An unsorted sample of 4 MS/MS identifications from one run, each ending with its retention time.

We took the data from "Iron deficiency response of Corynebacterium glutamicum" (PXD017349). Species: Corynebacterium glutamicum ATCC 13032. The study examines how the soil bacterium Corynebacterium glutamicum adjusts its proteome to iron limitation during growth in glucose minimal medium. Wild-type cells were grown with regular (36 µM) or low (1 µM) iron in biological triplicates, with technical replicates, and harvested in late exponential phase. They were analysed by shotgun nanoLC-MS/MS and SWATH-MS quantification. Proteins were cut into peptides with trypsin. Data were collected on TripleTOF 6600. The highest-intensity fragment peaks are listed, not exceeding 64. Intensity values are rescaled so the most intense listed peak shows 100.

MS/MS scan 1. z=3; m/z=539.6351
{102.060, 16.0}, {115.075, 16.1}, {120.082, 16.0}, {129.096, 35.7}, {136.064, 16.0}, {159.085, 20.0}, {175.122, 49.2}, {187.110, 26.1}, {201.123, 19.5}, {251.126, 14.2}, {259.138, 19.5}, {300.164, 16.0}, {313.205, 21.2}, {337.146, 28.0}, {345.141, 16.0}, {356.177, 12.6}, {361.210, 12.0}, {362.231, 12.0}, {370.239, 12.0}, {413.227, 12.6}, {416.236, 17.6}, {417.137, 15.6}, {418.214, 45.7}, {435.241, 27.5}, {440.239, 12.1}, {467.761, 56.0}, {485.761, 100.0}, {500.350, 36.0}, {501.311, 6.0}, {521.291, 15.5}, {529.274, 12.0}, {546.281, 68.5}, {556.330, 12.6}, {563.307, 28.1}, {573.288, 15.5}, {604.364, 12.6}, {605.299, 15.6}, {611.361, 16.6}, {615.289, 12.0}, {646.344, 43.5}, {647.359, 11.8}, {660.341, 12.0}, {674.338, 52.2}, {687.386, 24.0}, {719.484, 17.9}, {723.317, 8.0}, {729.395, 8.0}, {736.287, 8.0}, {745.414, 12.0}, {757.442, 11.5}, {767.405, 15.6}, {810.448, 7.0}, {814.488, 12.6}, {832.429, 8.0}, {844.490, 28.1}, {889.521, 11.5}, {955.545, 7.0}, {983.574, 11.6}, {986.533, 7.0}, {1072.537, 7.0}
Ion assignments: y(1) 175.122, y(4) 500.350, y(7) 757.442, y(8) 844.490, b(4) 418.214, b(5) 546.281, b(6) 674.338, y(3)-NH3 370.239, a(6) 646.344, int SAGE 345.141, imm(F) 120.082
Best match: RFGGQQVSAGEILVR
Match confidence: confident
tR = 51.1 min

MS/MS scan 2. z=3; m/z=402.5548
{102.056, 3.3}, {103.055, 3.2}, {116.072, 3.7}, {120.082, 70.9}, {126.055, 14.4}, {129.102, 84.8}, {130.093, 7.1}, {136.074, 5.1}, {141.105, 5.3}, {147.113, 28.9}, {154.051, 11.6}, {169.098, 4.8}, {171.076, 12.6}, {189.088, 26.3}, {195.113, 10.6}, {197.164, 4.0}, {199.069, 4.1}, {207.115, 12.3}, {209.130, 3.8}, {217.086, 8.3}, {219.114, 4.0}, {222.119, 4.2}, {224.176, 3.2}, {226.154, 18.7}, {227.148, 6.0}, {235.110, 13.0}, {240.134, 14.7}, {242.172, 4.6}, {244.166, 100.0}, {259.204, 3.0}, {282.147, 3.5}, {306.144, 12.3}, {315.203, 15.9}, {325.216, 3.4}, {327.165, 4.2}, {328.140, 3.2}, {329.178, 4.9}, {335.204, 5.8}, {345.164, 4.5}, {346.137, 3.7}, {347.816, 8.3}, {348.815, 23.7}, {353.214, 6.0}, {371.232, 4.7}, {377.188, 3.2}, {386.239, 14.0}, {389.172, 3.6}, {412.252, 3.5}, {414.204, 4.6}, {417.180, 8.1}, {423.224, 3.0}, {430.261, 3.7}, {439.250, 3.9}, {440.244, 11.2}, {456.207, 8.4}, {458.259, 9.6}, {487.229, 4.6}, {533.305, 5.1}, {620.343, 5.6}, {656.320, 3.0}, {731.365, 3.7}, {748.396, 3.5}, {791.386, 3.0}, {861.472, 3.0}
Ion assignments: y(1) 147.113, y(2) 244.166, y(3) 315.203, y(4) 386.239, y(5) 533.305, y(6) 620.343, y(7) 748.396, y(8) 861.472, b(4) 458.259, y(1)-H2O 129.102, y(2)-H2O 226.154, y(7)-NH3 731.365, b(2)-H2O 199.069, b(3)-H2O 327.165, b(4)-H2O 440.244, b(6)-NH3 656.320, a(2) 189.088, int AP 169.098, int FA 219.114, int AAP 240.134, int SFA 306.144, imm(E) 102.056, imm(F) 120.082
Best match: SEKLQSFAAPK
Match confidence: confident
tR = 26.4 min

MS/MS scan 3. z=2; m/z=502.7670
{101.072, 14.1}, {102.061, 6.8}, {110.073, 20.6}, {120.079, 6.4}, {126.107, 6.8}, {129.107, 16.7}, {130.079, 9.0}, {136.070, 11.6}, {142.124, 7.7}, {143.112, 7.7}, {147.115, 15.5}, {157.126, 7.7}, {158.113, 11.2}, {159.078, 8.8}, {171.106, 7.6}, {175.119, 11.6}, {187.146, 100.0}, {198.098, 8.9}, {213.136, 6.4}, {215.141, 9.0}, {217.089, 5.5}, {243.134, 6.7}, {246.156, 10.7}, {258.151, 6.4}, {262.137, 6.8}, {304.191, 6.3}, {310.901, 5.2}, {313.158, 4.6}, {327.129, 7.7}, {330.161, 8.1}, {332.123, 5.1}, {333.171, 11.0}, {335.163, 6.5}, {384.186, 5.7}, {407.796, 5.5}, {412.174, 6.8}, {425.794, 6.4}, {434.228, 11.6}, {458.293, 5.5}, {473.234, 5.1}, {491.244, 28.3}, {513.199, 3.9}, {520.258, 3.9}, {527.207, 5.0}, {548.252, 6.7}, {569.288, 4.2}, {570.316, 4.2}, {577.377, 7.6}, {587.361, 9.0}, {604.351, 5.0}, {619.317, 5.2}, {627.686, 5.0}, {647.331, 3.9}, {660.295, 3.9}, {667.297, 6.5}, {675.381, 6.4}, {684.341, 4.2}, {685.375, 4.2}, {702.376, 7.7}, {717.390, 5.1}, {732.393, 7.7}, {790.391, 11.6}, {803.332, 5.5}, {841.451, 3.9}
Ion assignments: y(1) 147.115, y(3) 333.171, y(4) 434.228, y(5) 491.244, y(8) 790.391, b(2) 215.141, b(3) 330.161, y(5)-H2O 473.234, a(2) 187.146
Best match: TIDAIGTGEK
Match confidence: confident
tR = 21.8 min

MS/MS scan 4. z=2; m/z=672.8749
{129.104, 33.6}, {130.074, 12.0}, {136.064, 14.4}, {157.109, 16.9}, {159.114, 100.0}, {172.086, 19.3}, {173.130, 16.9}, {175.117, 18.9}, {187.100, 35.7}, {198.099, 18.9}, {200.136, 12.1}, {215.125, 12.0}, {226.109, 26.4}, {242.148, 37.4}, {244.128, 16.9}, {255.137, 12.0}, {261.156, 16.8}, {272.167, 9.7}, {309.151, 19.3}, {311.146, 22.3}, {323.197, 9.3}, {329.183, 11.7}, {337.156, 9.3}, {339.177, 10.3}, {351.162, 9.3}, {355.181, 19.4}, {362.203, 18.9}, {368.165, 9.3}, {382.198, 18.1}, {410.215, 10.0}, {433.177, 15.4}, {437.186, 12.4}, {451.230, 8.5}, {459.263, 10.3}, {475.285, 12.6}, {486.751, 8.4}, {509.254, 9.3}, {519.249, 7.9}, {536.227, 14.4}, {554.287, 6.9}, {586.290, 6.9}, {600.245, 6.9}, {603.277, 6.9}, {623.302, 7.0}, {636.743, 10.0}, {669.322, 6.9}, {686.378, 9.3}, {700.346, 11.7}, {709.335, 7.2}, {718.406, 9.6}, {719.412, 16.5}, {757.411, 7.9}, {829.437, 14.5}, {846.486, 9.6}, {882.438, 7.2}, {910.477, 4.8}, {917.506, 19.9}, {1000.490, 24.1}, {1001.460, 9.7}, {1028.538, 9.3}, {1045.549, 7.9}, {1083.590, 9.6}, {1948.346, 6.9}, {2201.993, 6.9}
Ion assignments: y(2) 261.156, y(3) 362.203, y(4) 475.285, y(7) 718.406, y(9) 917.506, y(9)++ 459.263, y(10) 1045.549, y(2)-NH3 244.128, y(8)-NH3 829.437, y(10)-NH3 1028.538, a(2) 159.114, int LTN 329.183
Best match: SVLQAQGSVLTNK
Match confidence: confident
tR = 41.7 min